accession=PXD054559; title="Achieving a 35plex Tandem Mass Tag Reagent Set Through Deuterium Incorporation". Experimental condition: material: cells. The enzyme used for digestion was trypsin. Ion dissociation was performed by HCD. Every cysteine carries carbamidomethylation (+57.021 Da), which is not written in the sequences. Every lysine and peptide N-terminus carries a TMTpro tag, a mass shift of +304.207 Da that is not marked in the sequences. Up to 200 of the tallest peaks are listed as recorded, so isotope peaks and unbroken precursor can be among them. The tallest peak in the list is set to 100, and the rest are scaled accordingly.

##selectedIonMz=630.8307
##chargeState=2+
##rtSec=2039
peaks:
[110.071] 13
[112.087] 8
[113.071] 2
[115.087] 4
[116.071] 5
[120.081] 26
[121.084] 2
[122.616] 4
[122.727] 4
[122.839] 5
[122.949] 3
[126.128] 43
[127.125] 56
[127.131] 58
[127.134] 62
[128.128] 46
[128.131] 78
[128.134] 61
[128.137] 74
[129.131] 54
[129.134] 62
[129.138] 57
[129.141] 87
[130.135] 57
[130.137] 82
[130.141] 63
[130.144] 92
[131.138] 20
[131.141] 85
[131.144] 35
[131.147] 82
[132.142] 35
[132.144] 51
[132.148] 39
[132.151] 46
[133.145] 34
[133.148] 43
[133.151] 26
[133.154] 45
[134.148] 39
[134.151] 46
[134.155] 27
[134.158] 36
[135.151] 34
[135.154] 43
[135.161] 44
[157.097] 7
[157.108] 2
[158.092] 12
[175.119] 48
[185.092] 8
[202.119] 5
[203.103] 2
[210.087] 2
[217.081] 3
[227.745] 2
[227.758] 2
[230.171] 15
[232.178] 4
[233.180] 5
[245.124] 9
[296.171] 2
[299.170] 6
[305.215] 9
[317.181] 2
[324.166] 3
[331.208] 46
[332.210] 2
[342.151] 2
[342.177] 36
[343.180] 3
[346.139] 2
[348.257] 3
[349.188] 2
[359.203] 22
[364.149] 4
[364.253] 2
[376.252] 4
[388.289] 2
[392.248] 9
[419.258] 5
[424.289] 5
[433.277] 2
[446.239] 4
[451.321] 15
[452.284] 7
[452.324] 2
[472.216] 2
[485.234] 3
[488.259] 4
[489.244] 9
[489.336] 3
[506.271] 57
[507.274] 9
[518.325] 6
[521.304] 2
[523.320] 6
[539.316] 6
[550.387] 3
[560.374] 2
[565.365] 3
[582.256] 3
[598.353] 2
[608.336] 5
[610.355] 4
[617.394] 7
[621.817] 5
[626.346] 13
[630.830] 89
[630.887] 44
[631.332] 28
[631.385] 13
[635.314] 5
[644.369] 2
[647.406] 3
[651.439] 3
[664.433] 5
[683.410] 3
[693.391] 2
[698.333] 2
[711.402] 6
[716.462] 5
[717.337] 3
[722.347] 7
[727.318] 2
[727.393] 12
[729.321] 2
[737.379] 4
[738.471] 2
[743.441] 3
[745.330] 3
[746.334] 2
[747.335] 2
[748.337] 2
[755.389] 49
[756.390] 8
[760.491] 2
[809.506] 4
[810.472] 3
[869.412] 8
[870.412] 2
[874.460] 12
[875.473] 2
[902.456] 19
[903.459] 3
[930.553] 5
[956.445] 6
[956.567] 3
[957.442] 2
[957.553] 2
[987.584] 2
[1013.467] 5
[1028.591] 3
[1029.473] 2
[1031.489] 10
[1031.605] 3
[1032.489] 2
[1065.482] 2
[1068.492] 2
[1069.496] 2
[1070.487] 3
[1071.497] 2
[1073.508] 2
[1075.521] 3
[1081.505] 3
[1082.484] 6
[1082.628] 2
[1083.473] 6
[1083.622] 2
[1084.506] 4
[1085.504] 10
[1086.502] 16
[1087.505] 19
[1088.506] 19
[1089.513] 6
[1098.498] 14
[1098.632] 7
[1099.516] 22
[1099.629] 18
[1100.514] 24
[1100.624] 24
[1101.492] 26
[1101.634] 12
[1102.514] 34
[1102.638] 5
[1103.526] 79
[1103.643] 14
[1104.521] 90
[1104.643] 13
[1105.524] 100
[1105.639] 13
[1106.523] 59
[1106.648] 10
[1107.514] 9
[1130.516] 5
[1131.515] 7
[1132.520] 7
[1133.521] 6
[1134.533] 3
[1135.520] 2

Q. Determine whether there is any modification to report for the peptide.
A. No, none to report.

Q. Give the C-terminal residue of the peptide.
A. Arginine, symbol R.

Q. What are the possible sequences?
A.
1. SFSEFPSR, probability 99%

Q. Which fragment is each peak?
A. imm R-NH3 = 112.087; imm F = 120.081; imm F M+1 = 121.084; tag reporter = 126.128; tag reporter = 127.125; tag reporter = 127.131; tag reporter = 127.134; tag reporter = 128.128; tag reporter = 128.131; tag reporter = 128.134; tag reporter = 128.137; tag reporter = 129.131; tag reporter = 129.134; tag reporter = 129.138; tag reporter = 129.141; tag reporter = 130.135; tag reporter = 130.137; tag reporter = 130.141; tag reporter = 130.144; tag reporter = 131.138; tag reporter = 131.141; tag reporter = 131.144; tag reporter = 131.147; tag reporter = 132.142; tag reporter = 132.144; tag reporter = 132.148; tag reporter = 132.151; tag reporter = 133.145; tag reporter = 133.148; tag reporter = 133.151; tag reporter = 133.154; tag reporter = 134.148; tag reporter = 134.151; tag reporter = 134.155; tag reporter = 134.158; tag reporter = 135.151; tag reporter = 135.154; tag reporter = 135.161; y1-H2O = 157.108; y1-NH3 = 158.092; y1 = 175.119; y2-NH3 = 245.124; tag ion = 305.215; y3-NH3 = 342.177; y3-NH3 M+1 = 343.180; int. FSE-H2O = 346.139; y3 = 359.203; int. FSE = 364.149; a1 = 364.253; b1 = 392.248; y4-H2O = 488.259; y4-NH3 = 489.244; y4 = 506.271; y4 M+1 = 507.274; b2-H2O = 521.304; b2 = 539.316; a3 = 598.353; b3-H2O = 608.336; b3 = 626.346; precursor^2+ = 630.830; precursor^2+ M+1 = 631.332; y5 = 635.314; y6 = 722.347; a4 = 727.393; b4-H2O = 737.379; b4 = 755.389; b4 M+1 = 756.390; y7 = 869.412; y7 M+1 = 870.412; a5 = 874.460; b5 = 902.456; b5 M+1 = 903.459

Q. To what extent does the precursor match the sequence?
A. Calculated m/z 630.8308 implies an error of -0.2 ppm.

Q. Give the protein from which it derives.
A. Superkiller complex protein 2 (SKIC2, Q15477), residues 769 to 776.

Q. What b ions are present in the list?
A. b1, b2, b3, b4 and b5.

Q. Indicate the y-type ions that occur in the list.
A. y1, y3, y4, y5, y6 and y7.